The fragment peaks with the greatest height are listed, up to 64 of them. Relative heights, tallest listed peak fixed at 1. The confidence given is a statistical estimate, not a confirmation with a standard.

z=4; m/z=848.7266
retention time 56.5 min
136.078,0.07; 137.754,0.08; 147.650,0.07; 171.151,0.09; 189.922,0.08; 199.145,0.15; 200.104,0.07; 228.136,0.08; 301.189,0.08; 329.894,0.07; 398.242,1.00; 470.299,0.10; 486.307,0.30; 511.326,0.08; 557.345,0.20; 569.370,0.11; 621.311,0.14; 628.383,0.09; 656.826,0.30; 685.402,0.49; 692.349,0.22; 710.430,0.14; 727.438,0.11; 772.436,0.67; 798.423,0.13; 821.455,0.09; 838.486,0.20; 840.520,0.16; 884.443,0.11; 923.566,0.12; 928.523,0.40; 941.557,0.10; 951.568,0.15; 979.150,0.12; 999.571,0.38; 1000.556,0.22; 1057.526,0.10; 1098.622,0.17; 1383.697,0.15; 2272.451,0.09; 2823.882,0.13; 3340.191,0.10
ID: VVVTGLSAITPIGNDLATSWANLVAGVSGAAPITR
Reliability: 0.90
Modified residues: none
Share of listed intensity explained: 48%
Neutral mass: 3390.877 Da
Residues the ladder does not order: V3-L6, S7-A8, P11-L23, G26-V27, P32-R35
Annotated peaks:
  486.307 y4
  557.345 y5
  628.383 y6
  685.402 y7
  772.436 y8
  928.523 y10
  999.571 y11
  1098.622 y12
  199.145 b2
  569.370 b6
  727.438 b8
  840.520 b9
  941.557 b10
  923.566 b10-18
  171.151 a2
  200.104 int(GAA)
  228.136 int(NL)
Likely interfering peptide: VVNGQTGEVLEDAALVLQAQLPPGK [z=3] - y3 301.189, y4 398.242, y5 511.326, y8 838.486, y9 951.568

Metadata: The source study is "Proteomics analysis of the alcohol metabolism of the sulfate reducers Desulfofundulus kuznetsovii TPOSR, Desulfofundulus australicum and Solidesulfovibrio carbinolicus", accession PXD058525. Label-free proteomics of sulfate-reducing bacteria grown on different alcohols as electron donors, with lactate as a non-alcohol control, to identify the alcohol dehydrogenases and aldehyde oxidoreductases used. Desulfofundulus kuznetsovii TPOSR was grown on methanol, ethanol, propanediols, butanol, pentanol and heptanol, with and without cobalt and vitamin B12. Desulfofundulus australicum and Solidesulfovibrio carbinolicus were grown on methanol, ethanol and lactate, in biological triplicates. The sample: material: cells; genotype: wild type; treatment: electron donor: methanol; dose: 20 mM; medium: sulfate basal medium with cobalt and vitamin B12; time: mid-exponential phase. Digestion: trypsin. These are HCD spectra acquired on Orbitrap Exploris 480.